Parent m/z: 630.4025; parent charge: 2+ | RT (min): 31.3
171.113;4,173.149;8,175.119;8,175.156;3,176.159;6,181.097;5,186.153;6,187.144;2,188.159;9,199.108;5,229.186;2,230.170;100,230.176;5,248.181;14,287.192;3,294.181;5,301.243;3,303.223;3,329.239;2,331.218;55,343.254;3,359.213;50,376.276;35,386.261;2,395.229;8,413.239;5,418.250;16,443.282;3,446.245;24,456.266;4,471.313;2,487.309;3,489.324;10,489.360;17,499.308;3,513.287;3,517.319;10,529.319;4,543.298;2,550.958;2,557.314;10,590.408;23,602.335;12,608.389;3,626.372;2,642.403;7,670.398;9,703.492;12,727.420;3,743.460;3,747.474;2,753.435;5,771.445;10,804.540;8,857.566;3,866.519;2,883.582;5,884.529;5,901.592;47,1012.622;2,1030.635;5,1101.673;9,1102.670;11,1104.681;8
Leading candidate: [+229.1629]-EPTLTLK[+229.1629] (confidence 60%); [+229.1629]-EPTLTIK[+229.1629] (confidence 35%)
Mass alone cannot separate the I and L versions.
Neutral mass: 1258.790 Da
Identified fragments (best match): int(PT-CO) = 171.113, int(PT-H2O) = 181.097, int(PT) = 199.108, tag ion = 230.170, a1 = 331.218, b1 = 359.213, y1 = 376.276, int(PTLT) = 413.239, b2 = 456.266, y2 = 489.360, a3 = 529.319, b3 = 557.314, y3 = 590.408, a4 = 642.403, b4 = 670.398, y4 = 703.492, b5-H2O = 753.435, b5 = 771.445, y5 = 804.540, b6-H2O = 866.519, y6-H2O = 883.582, b6 = 884.529, y6 = 901.592

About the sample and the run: Taxonomy: Rattus norvegicus. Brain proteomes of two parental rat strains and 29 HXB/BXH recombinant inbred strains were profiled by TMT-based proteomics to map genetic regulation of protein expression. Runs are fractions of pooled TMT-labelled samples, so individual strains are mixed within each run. Sample conditions: material: whole brain. Proteolysis was carried out with trypsin. How were the spectra acquired? On Orbitrap Fusion, using HCD.